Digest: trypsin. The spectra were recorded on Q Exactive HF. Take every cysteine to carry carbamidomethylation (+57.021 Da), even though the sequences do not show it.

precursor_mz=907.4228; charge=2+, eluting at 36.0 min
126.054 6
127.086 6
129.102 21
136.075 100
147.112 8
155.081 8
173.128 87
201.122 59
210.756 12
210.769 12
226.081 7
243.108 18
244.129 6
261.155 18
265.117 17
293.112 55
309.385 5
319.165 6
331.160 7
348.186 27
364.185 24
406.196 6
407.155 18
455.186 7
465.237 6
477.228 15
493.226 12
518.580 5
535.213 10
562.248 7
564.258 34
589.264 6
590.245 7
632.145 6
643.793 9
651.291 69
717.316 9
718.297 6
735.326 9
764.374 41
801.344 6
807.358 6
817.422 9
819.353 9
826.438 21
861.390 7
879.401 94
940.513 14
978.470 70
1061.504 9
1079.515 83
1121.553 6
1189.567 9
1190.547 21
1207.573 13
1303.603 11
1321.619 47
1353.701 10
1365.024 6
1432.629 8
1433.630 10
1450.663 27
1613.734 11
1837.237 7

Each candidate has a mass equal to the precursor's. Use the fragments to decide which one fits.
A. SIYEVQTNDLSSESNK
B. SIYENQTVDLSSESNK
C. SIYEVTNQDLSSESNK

Candidate B. How many b and y ions does each candidate match? 15 for A, 19 for B and 15 for C.

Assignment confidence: almost certain, 99%
Matched peaks:
* 147.112 = y_1
* 261.155 = y_2
* 348.186 = y_3
* 477.228 = y_4
* 564.258 = y_5
* 651.291 = y_6
* 764.374 = y_7
* 879.401 = y_8
* 978.470 = y_9
* 1079.515 = y_10
* 1207.573 = y_11
* 1321.619 = y_12
* 1450.663 = y_13
* 1613.734 = y_14
* 807.358 = y_14²⁺
* 201.122 = b_2
* 364.185 = b_3
* 493.226 = b_4
* 735.326 = b_6
* 129.102 = y_1-H2O
* 244.129 = y_2-NH3
* 331.160 = y_3-NH3
* 861.390 = y_8-H2O
* 1061.504 = y_10-H2O
* 1189.567 = y_11-H2O
* 1190.547 = y_11-NH3
* 1303.603 = y_12-H2O
* 1433.630 = y_13-NH3
* 589.264 = b_5-H2O
* 590.245 = b_5-NH3
* 717.316 = b_6-H2O
* 718.297 = b_6-NH3
* 819.353 = b_7-NH3
* 173.128 = a_2
* 243.108 = NQ internal
* 265.117 = YE-CO internal
* 293.112 = YE internal
* 406.196 = IYE internal
* 407.155 = YEN internal
* 535.213 = YENQ internal
* 136.075 = immonium Y